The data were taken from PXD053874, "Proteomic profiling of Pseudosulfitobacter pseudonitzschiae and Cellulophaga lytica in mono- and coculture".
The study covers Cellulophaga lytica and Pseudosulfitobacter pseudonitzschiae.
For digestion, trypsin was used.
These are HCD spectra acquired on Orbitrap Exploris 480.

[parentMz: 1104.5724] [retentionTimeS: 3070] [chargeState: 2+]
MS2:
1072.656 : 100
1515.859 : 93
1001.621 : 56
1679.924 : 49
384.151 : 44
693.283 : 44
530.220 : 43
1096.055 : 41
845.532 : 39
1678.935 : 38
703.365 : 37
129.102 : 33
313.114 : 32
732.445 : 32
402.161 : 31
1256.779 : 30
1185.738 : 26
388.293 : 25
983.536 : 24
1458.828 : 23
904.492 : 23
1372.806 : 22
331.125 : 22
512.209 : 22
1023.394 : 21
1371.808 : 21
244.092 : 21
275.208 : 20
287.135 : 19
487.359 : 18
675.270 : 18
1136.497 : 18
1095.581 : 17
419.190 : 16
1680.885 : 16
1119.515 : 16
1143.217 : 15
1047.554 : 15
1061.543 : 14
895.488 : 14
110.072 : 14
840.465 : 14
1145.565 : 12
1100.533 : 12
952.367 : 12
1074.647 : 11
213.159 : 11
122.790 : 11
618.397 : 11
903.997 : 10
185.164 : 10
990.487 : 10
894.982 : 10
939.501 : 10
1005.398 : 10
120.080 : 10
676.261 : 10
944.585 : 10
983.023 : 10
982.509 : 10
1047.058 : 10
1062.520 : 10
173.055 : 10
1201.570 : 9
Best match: DGASAQYGSDAIAGVINMVLKK - 0.99
Mods: none
Molecular formula: C95H158N26O32S
Share of listed intensity explained: 77%
Bond coverage: 20 of 21
Species: Cellulophaga lytica
Precursor neutral mass: 2207.130 Da
Stretches of unproven order: none
Annotated peaks: y2 = 275.208; y3 = 388.293; y4 = 487.359; y5 = 618.397; y6 = 732.445; y7 = 845.532; y8 = 944.585; y9 = 1001.621; y10 = 1072.656; y11 = 1185.738; y12 = 1256.779; y13 = 1371.808; y14 = 1458.828; y15 = 1515.859; y16 = 1678.935; y17 2+ = 903.997; y18 2+ = 939.501; y19 2+ = 983.023; y21 2+ = 1047.058; b2 = 173.055; b3 = 244.092; b4 = 331.125; b5 = 402.161; b6 = 530.220; b7 = 693.283; b10 = 952.367; b11 = 1023.394; b12 = 1136.497; y1-H2O = 129.102; y17-H2O 2+ = 894.982; y17-NH3 2+ = 895.488; b4-H2O = 313.114; b5-H2O = 384.151; b6-H2O = 512.209; b7-H2O = 675.270; b7-NH3 = 676.261; b11-H2O = 1005.398; p-H2O 2+ = 1095.581; p-NH3 2+ = 1096.055; int VI-CO = 185.164; int VI = 213.159; int SAQ = 287.135; y21 2+ M+1 = 1047.554; y13 M+1 = 1372.806